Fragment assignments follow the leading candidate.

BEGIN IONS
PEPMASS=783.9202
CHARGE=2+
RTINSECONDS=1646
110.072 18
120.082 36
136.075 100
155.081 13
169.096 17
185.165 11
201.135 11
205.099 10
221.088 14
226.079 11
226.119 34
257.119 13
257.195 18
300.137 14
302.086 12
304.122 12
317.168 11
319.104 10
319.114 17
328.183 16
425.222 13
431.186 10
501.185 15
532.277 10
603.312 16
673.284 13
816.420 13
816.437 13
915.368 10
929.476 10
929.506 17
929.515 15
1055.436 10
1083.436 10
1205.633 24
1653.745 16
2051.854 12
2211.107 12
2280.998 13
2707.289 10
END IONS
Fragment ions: 532.277 y5, 603.312 y6, 816.437 y8, 929.515 y9, 328.183 b3, 185.165 a2, 120.082 immonium F, 136.075 immonium Y
Call: LVDYFLNVATAQGR (90%)
Molecular formula: C71H111N19O21
Matched intensity: 33%
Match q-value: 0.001
Organism: Homo sapiens
Measured neutral mass: 1565.826 Da
Order taken from the database: L1-D3, Y4-F5, N7-V8, T10-R14

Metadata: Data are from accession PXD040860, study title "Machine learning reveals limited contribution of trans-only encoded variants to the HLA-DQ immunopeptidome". Sample from Homo sapiens. Recorded for this sample: run type: fraction series; strain: IHW09061; material: HLA-homozygous B lymphoblastoid cells; medium: RPMI with 15% fetal bovine serum and sodium pyruvate; extract: HLA-DQ-bound peptides (SPVL3 antibody affinity eluate); fraction: RP-HPLC fraction 24. The peptides were not produced by a protease digestion step. The data come from TripleTOF 5600.